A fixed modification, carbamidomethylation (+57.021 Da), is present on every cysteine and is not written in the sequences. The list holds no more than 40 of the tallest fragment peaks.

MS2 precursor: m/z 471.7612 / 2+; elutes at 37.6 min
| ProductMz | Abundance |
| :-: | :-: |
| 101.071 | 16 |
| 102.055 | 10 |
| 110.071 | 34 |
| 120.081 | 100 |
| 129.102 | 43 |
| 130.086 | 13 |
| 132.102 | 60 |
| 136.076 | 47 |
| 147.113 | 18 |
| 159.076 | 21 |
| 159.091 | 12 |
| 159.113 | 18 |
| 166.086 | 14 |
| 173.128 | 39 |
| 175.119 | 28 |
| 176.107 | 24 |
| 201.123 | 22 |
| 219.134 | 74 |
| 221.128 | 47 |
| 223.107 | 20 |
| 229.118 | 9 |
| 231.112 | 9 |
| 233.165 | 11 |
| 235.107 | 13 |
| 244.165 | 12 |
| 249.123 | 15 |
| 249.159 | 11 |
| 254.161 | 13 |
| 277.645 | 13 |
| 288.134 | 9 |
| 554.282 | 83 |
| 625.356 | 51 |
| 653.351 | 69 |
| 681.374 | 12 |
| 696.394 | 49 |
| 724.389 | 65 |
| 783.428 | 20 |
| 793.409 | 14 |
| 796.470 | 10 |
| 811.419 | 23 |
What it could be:
* RPWNVASL: high, 98%
Modifications: none; Monoisotopic mass: 941.5083 Da; Precursor error: -0.5 ppm; Explained intensity: 49%; Protein: Complement component C9 (C9, P02748); Residues: 195-202; Termini: one end was not made by the enzyme
Fragment ions:
| m/z | ion |
|---|---|
| 132.102 | y1 +L |
| 219.134 | y2 +S |
| 254.161 | b2 +RP |
| 554.282 | b4 +WN |
| 277.645 | b4^2 |
| 653.351 | b5 +V |
| 724.389 | b6 +A |
| 811.419 | b7 +S |
| 201.123 | y2-18 |
| 793.409 | b7-18 |
| 625.356 | a5 |
| 696.394 | a6 |
| 783.428 | a7 |
| 159.091 | imm. W |

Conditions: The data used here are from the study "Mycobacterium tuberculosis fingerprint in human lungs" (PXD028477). The study covers Homo sapiens and Mycobacterium tuberculosis H37Rv. Sample conditions: material: exhaled breath condensate; extract: total protein, trypsin digest. The protease here was trypsin. Data were collected on Q Exactive HF-X.